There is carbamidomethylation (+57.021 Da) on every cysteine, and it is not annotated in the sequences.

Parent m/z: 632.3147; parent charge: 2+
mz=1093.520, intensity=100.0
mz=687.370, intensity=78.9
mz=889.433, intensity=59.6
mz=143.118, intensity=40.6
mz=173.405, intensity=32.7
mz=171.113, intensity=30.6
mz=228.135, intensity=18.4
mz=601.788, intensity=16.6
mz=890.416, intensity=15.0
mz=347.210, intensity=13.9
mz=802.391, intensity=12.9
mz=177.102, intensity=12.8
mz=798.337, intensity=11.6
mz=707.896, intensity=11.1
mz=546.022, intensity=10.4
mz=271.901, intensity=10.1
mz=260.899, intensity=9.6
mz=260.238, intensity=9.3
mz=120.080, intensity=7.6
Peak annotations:
687.370	y6
802.391	y7 +D
889.433	y8 +S
1093.520	y10 +GF
171.113	b2 +AV
228.135	b3 +G
143.118	a2
120.080	imm F
Best candidate: AVGFSDPSDLQK, 90%
Elemental formula: C55H86N14O20
Calculated monoisotopic mass: 1262.6143 Da
Mass error: +0.4 ppm
Intensity explained: 70%
Source protein: DNA-directed RNA polymerase subunit beta (rpoB, A0A0D8FWV3)
Neutral mass: 1262.615 Da
Residues the ladder does not order: A1-V2, P7-K12

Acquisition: The analysed material came from Ferrimicrobium acidiphilum DSM 19497. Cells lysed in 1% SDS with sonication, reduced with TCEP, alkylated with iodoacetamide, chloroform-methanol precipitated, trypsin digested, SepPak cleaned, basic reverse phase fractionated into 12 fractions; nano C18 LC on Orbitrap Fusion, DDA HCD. Conditions of this sample: strain: DSM 19497; material: cells. Peptides were generated by digestion with trypsin. Peptides were fragmented with HCD and the spectra were recorded on Orbitrap Fusion.